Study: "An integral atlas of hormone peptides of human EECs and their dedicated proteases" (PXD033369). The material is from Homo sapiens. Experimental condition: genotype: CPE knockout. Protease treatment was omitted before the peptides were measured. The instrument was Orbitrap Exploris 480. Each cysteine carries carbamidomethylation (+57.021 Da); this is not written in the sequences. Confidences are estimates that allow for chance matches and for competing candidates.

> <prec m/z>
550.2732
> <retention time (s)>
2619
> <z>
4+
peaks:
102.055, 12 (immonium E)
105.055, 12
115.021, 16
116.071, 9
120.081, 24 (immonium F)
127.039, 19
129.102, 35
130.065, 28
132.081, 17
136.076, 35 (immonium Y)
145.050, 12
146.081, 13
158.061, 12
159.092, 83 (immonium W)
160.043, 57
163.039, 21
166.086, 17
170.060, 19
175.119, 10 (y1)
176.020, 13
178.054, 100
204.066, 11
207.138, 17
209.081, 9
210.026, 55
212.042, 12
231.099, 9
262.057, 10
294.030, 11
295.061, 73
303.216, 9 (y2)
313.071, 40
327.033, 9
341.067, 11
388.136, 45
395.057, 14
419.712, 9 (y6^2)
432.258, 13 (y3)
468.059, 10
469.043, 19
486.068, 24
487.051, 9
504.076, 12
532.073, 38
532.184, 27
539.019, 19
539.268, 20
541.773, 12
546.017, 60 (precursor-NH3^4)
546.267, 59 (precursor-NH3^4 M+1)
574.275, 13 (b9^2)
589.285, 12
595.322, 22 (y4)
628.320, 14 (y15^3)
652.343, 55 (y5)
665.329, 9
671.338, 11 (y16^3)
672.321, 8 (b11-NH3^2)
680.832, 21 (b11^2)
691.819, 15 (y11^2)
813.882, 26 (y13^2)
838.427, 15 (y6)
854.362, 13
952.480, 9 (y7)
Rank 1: WEKKPFSEDVNWGYEKR, probability 99%
Modified residues: none; Calculated monoisotopic mass: 2197.0593 Da; Share of listed intensity explained: 35%; Bond coverage: 12 of 16; Source protein: Secretogranin-1 (CHGB, P05060); Residues: 571-587; Species: Homo sapiens